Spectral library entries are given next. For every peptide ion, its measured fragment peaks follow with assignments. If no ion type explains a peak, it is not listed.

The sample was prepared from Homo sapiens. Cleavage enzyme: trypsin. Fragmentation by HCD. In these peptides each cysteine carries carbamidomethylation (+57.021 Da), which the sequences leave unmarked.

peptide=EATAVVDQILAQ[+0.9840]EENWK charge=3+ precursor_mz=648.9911
147.113 | 0.09 (y1)
157.134 | 0.10 (internal LA-CO)
173.093 | 0.14 (a2)
183.077 | 0.11 (b2-H2O)
185.130 | 0.11 (internal LA)
201.088 | 0.15 (b2)
215.104 | 0.07 (internal VD)
244.095 | 0.16 (internal DQ)
284.125 | 0.12 (b3-H2O)
333.192 | 0.16 (y2)
343.163 | 0.22 (internal VDQ)
355.163 | 0.62 (b4-H2O)
357.179 | 0.09 (internal DQI)
447.242 | 0.12 (y3)
454.231 | 0.52 (b5-H2O)
472.244 | 0.09 (b5)
553.297 | 0.35 (b6-H2O)
558.272 | 0.13 (y4-H2O)
576.280 | 0.40 (y4)
705.323 | 0.15 (y5)
814.409 | 0.15 (b8)
816.356 | 0.14 (y6-H2O)
834.374 | 0.37 (y6)
905.405 | 1.00 (y7)
909.471 | 0.35 (b9-H2O)
927.481 | 0.17 (b9)
1018.496 | 0.45 (y8)
Confidence: almost certain, 99%

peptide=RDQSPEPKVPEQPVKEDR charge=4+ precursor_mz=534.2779
101.071 | 0.25 (immonium Q)
102.055 | 0.12 (immonium E)
175.119 | 0.36 (y1)
199.107 | 0.13 (internal PE-CO)
226.154 | 0.49 (internal PK)
227.102 | 0.33 (internal PE)
290.146 | 0.19 (y2)
325.222 | 0.28 (internal PKV)
348.157 | 0.11 (b6-H2O++)
355.160 | 0.19 (internal PEQ)
372.203 | 0.24 (y6++)
400.190 | 0.13 (b3)
419.186 | 0.16 (y3)
427.723 | 0.20 (y7-NH3++)
469.217 | 0.15 (b4-H2O)
474.597 | 0.27 (y12+++)
487.226 | 0.49 (b4)
510.271 | 0.09 (b9-H2O++)
519.272 | 0.29 (b9++)
530.024 | 0.12 (precursor-NH3++++)
540.771 | 0.10 (y9-NH3++)
547.282 | 0.46 (y4)
549.281 | 0.73 (y9++)
598.817 | 0.30 (y10++)
632.322 | 0.18 (b11++)
646.344 | 0.12 (y5)
662.863 | 0.09 (y11++)
685.321 | 0.22 (a6)
696.355 | 0.15 (b12++)
713.319 | 1.00 (b6)
743.403 | 0.59 (y6)
938.470 | 0.10 (b8)
1097.557 | 0.26 (y9)
Confidence: almost certain, 99%